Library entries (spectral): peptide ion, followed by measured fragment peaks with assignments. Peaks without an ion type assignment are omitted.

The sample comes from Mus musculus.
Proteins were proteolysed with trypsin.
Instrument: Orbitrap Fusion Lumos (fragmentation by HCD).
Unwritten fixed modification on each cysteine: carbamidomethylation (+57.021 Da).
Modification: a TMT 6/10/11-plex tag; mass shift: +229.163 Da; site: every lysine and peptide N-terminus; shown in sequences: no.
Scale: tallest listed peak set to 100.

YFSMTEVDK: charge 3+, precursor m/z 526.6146
peak(120.081, 3) imm(F)
peak(203.103, 6) int. TE-CO
peak(213.087, 2) int. TE-H2O
peak(230.170, 30) intact tag
peak(231.097, 7) int. TE
peak(246.155, 1) y_2++
peak(359.249, 1) y_1-NH3
peak(365.239, 8) a_1
peak(376.276, 64) y_1
peak(393.234, 28) b_1
peak(473.292, 3) y_2-H2O
peak(491.303, 100) y_2
peak(512.307, 8) a_2
peak(540.302, 45) b_2
peak(572.360, 1) y_3-H2O
peak(590.371, 51) y_3
peak(599.339, 15) a_3
peak(609.323, 25) b_3-H2O
peak(627.334, 98) b_3
peak(701.403, 7) y_4-H2O
peak(719.413, 18) y_4
peak(730.379, 17) a_4
peak(740.364, 9) b_4-H2O
peak(758.374, 39) b_4
peak(820.461, 7) y_5
peak(831.426, 8) a_5
peak(841.411, 34) b_5-H2O
peak(859.421, 23) b_5
peak(960.469, 9) a_6
peak(970.453, 7) b_6-H2O
peak(988.463, 18) b_6
Probability correct: 99%

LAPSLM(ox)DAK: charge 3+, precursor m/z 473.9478
peak(230.170, 36) intact tag
peak(263.070, 6) int. M(ox)D
peak(315.259, 13) a_1
peak(343.254, 37) b_1
peak(376.276, 52) y_1
peak(386.297, 10) a_2
peak(414.292, 95) b_2
peak(447.313, 67) y_2
peak(452.615, 2) parent-CH4SO+++
peak(511.344, 8) b_3
peak(544.330, 5) y_3-H2O
peak(562.340, 69) y_3
peak(570.381, 26) a_4
peak(580.366, 49) b_4-H2O
peak(598.376, 100) b_4
peak(645.377, 25) y_4-CH4SO
peak(683.465, 29) a_5
peak(693.449, 10) b_5-H2O
peak(709.375, 6) y_4
peak(711.460, 35) b_5
peak(758.461, 2) y_5-CH4SO
peak(845.492, 2) y_6-CH4SO
Probability correct: 99%